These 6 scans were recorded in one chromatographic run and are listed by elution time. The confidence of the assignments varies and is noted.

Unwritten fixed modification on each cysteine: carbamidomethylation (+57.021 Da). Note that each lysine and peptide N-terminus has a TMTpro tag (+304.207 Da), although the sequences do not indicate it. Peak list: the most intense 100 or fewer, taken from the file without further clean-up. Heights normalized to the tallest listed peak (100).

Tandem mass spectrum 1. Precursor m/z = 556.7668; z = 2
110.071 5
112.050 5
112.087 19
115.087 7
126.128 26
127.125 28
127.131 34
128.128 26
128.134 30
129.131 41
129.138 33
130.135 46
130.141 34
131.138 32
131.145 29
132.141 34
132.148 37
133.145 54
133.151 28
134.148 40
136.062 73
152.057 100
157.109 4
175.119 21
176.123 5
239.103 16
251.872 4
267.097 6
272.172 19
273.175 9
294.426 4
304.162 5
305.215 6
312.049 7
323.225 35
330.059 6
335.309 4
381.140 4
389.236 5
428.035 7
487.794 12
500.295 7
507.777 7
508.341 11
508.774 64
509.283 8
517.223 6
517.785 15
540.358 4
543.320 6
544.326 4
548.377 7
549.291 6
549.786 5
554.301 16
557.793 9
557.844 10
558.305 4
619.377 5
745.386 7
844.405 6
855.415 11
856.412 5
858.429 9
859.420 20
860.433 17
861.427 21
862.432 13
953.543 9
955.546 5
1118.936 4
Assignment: unknown

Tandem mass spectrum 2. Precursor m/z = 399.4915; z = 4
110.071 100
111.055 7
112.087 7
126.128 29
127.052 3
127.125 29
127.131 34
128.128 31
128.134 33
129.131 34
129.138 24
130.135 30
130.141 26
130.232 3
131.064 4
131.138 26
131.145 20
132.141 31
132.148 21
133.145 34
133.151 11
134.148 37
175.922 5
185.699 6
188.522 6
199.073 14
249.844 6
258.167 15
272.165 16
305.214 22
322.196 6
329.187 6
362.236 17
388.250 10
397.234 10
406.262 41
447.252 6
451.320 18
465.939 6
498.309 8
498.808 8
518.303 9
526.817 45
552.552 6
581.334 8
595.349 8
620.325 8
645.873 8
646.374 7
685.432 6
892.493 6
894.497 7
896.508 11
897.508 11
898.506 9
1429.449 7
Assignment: THGGPRPHK
Probability correct: 90%
Formula: C58[13C]14H117N19[15N]4O17
Species: Homo sapiens
Order not shown by the fragments: P5-R6, P7-H8
Assigned peaks: imm H (110.071), imm R-NH3 (112.087), tag reporter (126.128), tag reporter (127.125), tag reporter (127.131), tag reporter (128.128), tag reporter (128.134), tag reporter (129.131), tag reporter (129.138), tag reporter (130.135), tag reporter (130.141), tag reporter (131.138), tag reporter (131.145), tag reporter (132.141), tag reporter (132.148), tag reporter (133.145), tag reporter (133.151), tag reporter (134.148), b2²⁺ (272.165), intact tag (305.214), b4²⁺ (329.187), y8³⁺ (397.234), b1 (406.262), b6-NH3²⁺ (447.252), y1 (451.320), y6²⁺ (498.309), y6²⁺ iso1 (498.808), y7-NH3²⁺ (518.303), y7²⁺ (526.817), y8²⁺ (595.349), y3 (685.432)

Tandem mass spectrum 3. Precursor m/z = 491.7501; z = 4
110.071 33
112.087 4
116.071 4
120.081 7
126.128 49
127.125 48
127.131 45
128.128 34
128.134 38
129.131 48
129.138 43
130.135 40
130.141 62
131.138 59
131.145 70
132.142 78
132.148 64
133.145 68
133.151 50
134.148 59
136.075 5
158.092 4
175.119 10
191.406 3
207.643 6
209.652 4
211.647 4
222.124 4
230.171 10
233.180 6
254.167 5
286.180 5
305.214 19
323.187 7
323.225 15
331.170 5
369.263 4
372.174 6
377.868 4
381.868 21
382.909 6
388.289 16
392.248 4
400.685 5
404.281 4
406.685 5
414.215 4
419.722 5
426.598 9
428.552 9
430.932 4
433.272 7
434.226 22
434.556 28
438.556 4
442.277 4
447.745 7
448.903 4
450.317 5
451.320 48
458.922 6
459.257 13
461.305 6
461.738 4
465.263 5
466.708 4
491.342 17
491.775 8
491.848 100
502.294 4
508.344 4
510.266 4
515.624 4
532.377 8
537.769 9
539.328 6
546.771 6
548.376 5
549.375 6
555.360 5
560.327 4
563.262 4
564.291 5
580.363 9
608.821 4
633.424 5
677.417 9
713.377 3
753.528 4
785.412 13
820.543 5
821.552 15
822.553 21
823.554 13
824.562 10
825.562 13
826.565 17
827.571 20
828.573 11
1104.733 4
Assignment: HLDDHST(ph)PPEK
Probability correct: 60%
Runners-up: HLDDHS(ph)TPPEK - 35%
The fragments leave the site open.
Species: Homo sapiens
Assigned peaks (best match): imm H (110.071), tag reporter (126.128), tag reporter (127.125), tag reporter (127.131), tag reporter (128.128), tag reporter (128.134), tag reporter (129.131), tag reporter (129.138), tag reporter (130.135), tag reporter (130.141), tag reporter (131.138), tag reporter (131.145), tag reporter (132.142), tag reporter (132.148), tag reporter (133.145), tag reporter (133.151), tag reporter (134.148), intact tag (305.214), b1 (442.277), y1 (451.320), b5²⁺ (461.738), b7-H3PO4²⁺ (546.771), b2 (555.360), y2 (580.363), y3 (677.417), b4 (785.412)

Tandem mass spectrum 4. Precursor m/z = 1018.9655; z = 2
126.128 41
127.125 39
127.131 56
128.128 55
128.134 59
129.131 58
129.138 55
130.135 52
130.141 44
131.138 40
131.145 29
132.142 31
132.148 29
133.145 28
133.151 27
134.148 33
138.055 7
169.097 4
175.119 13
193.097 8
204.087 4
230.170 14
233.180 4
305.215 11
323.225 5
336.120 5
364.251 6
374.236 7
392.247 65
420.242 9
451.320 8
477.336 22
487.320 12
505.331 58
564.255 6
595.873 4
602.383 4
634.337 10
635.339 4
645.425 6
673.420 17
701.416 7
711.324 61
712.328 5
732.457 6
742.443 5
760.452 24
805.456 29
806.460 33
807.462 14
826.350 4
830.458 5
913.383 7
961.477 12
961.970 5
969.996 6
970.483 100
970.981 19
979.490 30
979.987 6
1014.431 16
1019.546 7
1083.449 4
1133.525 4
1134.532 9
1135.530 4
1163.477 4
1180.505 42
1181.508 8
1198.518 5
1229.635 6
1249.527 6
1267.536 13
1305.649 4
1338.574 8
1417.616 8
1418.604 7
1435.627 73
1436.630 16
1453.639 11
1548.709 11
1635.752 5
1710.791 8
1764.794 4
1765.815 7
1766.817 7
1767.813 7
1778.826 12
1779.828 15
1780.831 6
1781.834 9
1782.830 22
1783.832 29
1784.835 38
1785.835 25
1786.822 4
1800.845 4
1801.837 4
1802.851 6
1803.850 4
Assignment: no confident match

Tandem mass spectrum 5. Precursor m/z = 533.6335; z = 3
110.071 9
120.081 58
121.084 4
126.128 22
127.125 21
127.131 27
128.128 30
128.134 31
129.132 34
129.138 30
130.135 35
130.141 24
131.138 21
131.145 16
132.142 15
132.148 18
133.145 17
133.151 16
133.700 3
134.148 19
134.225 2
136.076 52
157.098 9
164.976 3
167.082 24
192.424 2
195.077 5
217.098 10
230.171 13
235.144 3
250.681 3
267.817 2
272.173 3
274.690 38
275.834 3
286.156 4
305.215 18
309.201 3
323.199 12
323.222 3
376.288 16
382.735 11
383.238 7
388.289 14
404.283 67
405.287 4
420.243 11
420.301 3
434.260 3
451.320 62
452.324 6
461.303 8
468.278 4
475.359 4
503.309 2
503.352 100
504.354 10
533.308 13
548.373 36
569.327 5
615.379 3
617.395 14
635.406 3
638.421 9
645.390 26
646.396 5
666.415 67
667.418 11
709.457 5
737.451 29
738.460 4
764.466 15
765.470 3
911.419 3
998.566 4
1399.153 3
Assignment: VVYAFS(ph)PK
Probability correct: 95%
Formula: C61[13C]14H118N11[15N]4O20P
Species: Homo sapiens
Order not shown by the fragments: F5-S6
Assigned peaks: imm F (120.081), imm F iso1 (121.084), tag reporter (126.128), tag reporter (127.125), tag reporter (127.131), tag reporter (128.128), tag reporter (128.134), tag reporter (129.132), tag reporter (129.138), tag reporter (130.135), tag reporter (130.141), tag reporter (131.138), tag reporter (131.145), tag reporter (132.142), tag reporter (132.148), tag reporter (133.145), tag reporter (133.151), tag reporter (134.148), imm Y (136.076), y2²⁺ (274.690), intact tag (305.215), y3-H3PO4²⁺ (309.201), a1 (376.288), y4-H3PO4²⁺ (382.735), y4-H3PO4²⁺ iso1 (383.238), b1 (404.283), b1 iso1 (405.287), y1 (451.320), y1 iso1 (452.324), a2 (475.359), b2 (503.352), b2 iso1 (504.354), y2 (548.373), y3-H3PO4 (617.395), a3 (638.421), b3 (666.415), b3 iso1 (667.418), a4 (709.457), b4 (737.451), b4 iso1 (738.460), y4-H3PO4 (764.466), y4-H3PO4 iso1 (765.470), y6-H3PO4 (998.566)

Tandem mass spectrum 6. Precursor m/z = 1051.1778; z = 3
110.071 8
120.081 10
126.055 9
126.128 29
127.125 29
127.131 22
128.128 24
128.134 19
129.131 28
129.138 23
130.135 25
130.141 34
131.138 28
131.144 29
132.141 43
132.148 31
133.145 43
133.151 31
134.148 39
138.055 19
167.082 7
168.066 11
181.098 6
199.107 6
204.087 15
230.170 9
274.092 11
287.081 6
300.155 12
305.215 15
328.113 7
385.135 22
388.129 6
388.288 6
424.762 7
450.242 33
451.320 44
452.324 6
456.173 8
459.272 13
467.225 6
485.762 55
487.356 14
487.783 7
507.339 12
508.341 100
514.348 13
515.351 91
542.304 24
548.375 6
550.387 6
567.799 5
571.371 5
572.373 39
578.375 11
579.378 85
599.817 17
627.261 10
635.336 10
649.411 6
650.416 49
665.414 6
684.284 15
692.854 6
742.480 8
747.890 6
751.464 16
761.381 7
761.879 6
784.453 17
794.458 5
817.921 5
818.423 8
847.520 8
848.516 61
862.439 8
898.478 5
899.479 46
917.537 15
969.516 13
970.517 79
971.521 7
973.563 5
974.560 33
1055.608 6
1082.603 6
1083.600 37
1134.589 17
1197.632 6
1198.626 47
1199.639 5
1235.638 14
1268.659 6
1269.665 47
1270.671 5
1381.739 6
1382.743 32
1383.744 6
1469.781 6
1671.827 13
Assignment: unassigned

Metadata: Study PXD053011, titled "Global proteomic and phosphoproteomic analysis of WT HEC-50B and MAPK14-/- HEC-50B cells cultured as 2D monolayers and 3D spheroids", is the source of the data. Organism(s): Homo sapiens. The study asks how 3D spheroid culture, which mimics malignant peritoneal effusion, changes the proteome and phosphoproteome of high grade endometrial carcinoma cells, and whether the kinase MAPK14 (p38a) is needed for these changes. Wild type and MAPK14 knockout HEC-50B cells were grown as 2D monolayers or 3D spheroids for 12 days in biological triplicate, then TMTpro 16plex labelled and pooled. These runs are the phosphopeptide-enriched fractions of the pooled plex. Experimental condition: strain: HEC-50B; material: cells; time: 12 days culture; extract: phosphopeptides (Fe-NTA enrichment); mixed conditions: wild type and MAPK14 knockout, 2D monolayer and 3D spheroid; fraction: 2. The digestion used trypsin. Precursors were fragmented using HCD; instrument: Orbitrap Exploris 480.